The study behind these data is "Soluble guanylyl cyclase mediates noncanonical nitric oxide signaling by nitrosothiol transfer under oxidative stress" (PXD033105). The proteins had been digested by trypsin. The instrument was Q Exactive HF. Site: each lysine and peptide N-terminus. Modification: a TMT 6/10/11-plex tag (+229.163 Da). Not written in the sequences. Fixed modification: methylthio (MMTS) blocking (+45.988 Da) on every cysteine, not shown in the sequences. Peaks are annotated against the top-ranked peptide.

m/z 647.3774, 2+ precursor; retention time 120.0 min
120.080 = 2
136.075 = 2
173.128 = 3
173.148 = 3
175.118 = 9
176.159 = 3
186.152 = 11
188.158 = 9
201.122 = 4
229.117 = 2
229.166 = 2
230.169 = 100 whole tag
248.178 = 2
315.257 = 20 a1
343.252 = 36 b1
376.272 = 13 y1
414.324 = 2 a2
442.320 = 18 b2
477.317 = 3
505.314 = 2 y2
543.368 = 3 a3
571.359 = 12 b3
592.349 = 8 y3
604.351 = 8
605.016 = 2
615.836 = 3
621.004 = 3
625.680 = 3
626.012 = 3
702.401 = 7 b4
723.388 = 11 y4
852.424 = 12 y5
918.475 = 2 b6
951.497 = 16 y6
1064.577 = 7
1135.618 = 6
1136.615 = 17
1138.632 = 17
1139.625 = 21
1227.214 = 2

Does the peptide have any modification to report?
No, there is none to report.

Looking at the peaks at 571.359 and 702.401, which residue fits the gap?
Taking the difference yields 131.042, in agreement with methionine (M), residue mass 131.040.

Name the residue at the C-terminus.
K (lysine).

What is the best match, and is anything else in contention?
LVEMSEK (prob. 99%)